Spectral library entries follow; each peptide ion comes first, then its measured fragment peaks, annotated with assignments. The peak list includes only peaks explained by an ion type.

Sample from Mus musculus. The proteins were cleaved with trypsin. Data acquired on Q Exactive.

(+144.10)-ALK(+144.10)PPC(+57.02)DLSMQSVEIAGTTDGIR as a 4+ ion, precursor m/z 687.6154
	'133.043' '13' (C(cam) immonium)
	'145.108' '36' (intact tag)
	'175.119' '49' (y1)
	'216.147' '16' (b1)
	'329.231' '35' (b2)
	'345.224' '71' (y3)
	'535.799' '60' (b7(2+))
	'544.267' '40' (y5-NH3)
	'592.341' '37' (b8(2+))
	'601.430' '57' (b3)
	'626.852' '50' (b9-H2O(2+))
	'635.857' '80' (b9(2+))
	'662.346' '13' (y6)
	'692.372' '22' (b10-H2O(2+))
	'701.372' '29' (b10(2+))
	'719.369' '100' (y7)
	'765.406' '26' (b11(2+))
	'790.407' '53' (y8)
	'799.918' '42' (b12-H2O(2+))
	'808.920' '21' (b12(2+))
	'903.492' '18' (y9)
	'1032.531' '20' (y10)
Match confidence: 99%